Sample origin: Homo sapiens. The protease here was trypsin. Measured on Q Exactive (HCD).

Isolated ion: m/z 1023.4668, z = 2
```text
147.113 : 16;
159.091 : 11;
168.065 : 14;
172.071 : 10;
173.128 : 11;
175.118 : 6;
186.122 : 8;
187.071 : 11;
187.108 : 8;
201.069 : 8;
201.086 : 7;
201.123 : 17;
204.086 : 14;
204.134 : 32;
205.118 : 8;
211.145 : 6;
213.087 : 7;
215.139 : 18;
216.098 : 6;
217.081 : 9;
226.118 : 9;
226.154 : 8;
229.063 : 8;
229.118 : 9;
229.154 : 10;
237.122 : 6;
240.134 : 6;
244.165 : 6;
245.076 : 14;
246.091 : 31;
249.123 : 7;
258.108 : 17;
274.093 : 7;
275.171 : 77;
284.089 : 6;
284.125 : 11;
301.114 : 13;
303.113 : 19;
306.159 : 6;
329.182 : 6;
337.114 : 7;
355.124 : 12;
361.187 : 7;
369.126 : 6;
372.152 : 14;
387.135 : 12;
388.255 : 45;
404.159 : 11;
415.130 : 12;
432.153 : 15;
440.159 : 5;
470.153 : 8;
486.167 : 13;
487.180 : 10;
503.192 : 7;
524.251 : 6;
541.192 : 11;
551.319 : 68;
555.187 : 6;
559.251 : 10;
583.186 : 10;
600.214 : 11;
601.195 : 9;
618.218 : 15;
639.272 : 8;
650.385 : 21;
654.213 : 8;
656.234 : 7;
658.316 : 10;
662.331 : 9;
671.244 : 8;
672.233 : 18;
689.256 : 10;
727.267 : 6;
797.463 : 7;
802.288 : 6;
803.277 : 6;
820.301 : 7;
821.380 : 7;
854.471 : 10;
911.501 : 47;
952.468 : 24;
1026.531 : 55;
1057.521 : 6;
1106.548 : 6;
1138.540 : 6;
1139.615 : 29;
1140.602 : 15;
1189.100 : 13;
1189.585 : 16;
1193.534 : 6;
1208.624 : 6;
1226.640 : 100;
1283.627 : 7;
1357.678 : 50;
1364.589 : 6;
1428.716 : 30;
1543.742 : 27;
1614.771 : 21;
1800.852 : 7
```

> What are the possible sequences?
MNGEADAMSLDGGFVYIAGK 99%

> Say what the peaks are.
147.113 -> y1; 172.071 -> NG internal; 173.128 -> SL-CO internal; 186.122 -> y2-H2O; 187.071 -> GE internal; 187.108 -> y2-NH3; 201.086 -> EA internal; 201.123 -> SL internal; 204.134 -> y2; 229.063 -> b2-NH3; 229.118 -> LD internal; 246.091 -> b2; 258.108 -> GEA internal; 275.171 -> y3; 301.114 -> NGE internal; 303.113 -> b3; 361.187 -> GGFV internal; 372.152 -> NGEA internal; 388.255 -> y4; 404.159 -> a4; 415.130 -> b4-NH3; 432.153 -> b4; 486.167 -> b5-NH3; 503.192 -> b5; 551.319 -> y5; 600.214 -> b6-H2O; 601.195 -> b6-NH3; 618.218 -> b6; 650.385 -> y6; 671.244 -> b7-H2O; 672.233 -> b7-NH3; 689.256 -> b7; 797.463 -> y7; 802.288 -> b8-H2O; 803.277 -> b8-NH3; 820.301 -> b8; 854.471 -> y8; 911.501 -> y9; 1026.531 -> y10; 1139.615 -> y11; 1208.624 -> y12-H2O; 1226.640 -> y12; 1357.678 -> y13; 1428.716 -> y14; 1543.742 -> y15; 1614.771 -> y16; 1800.852 -> y18

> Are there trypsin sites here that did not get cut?
Missed cleavages: none.

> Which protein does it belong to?
Serotransferrin (TF, P02787), residues 401 to 420.

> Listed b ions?
b2, b3, b4, b5, b6, b7 and b8.

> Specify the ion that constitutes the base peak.
Peak m/z 1226.640 -> y12: the last 12 residues (SLDGGFVYIAGK), charge 1+.